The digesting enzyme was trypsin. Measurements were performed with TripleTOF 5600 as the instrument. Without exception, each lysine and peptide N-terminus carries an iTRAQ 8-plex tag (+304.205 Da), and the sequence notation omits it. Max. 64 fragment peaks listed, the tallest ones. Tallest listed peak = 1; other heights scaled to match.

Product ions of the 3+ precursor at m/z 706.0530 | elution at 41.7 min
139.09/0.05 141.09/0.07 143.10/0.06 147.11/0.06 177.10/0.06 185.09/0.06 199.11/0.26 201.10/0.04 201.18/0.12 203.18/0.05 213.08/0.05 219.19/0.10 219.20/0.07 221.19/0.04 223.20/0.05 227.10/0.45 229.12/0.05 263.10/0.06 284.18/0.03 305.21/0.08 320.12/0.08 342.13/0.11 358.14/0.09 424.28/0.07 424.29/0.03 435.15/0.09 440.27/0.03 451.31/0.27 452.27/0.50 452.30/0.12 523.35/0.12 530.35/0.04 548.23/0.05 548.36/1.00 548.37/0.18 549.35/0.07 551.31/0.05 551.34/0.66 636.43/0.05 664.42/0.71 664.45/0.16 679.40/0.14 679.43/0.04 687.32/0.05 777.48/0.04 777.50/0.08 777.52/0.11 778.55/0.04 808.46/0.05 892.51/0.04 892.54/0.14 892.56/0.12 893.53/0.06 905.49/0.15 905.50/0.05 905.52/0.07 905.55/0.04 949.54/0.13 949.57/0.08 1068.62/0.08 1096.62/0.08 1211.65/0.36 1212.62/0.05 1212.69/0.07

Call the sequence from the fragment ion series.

Precursor at m/z 706.0530 and 3+, hence neutral mass 2115.137 Da.

y-ion ladder, read starting at the C-terminus, from H2O plus a proton (19.018):
y1 451.31: +432.29 = K(+304.21)
y2 548.37: +97.06 = P
y3 679.40: +131.03 = M
y4 808.46: +129.06 = E
y5 905.50: +97.04 = P
Step from the last y ion to MH+: 1210.64 = a gap that this step does not resolve

b ions read from the N-terminal end; the starting point is a proton (1.007):
b1 452.27: +451.26 = F with the terminal +304.21
b2 551.34: +99.07 = V
b3 664.42: +113.08 = L/I
b5 892.54: +228.12 = perhaps D + L/I, or E + V (order unknown)
b6 949.57: +57.03 = G
b7 1096.62: +147.05 = F
b8 1211.65: +115.03 = D

That gives FVL[228.12]GFDPEMPK; these steps do not settle the rest. L is written for L/I.

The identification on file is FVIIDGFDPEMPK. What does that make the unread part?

- ID: calculated 228.111, observed 228.12
Total: 2115.154 Da calculated, 2115.137 Da from the precursor.

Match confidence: 99%
Explained peaks: 451.31 = y(1), 548.37 = y(2), 679.40 = y(3), 808.46 = y(4), 905.50 = y(5), 452.27 = b(1), 551.34 = b(2), 664.42 = b(3), 777.52 = b(4), 892.54 = b(5), 949.57 = b(6), 1096.62 = b(7), 1211.65 = b(8), 530.35 = y(2)-H2O, 424.29 = a(1), 523.35 = a(2), 636.43 = a(3), 1068.62 = a(7), 199.11 = internal PE-CO, 227.10 = internal PE, 229.12 = internal ID, 263.10 = internal FD, 320.12 = internal DGF, 358.14 = internal PEM, 435.15 = internal DGFD, 305.21 = cleaved tag